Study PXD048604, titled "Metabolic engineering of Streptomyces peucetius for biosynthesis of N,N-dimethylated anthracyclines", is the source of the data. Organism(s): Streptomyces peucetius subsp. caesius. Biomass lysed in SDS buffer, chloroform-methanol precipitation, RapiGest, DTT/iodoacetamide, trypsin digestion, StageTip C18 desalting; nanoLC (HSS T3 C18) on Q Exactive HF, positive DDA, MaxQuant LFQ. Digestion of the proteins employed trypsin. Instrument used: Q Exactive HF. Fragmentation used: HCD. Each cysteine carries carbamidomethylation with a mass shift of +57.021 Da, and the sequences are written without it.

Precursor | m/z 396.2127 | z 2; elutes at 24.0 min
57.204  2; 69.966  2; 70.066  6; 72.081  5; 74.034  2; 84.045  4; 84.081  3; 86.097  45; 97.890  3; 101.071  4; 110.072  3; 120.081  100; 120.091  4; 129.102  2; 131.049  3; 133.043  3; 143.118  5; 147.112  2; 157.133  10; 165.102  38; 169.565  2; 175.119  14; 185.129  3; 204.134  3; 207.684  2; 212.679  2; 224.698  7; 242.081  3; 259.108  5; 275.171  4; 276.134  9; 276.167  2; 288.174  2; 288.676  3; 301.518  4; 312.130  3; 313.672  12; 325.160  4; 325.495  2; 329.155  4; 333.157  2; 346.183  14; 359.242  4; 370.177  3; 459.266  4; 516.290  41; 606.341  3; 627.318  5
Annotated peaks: 175.119: y1, 346.183: y3, 459.266: y4, 516.290: y5, 276.134: b2, 333.157: b3, 329.155: y3-NH3, 627.318: y6-NH3, 259.108: b2-NH3, 84.045: immonium Q-NH3, 86.097: immonium L/I, 101.071: immonium Q, 120.081: immonium F
Hits:
  FQGIGNR (0.95)
Modified residues: none
Molecular formula: C34H54N12O10
Monoisotopic mass: 790.4086 Da
Matched intensity: 61%
Cleavages seen: 4 of 6
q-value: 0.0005
Protein: ATP-dependent 6-phosphofructokinase (pfkA, A0ABY6IBV3)
Position in protein: 246-252
Order taken from the database: F1-Q2, G5-N6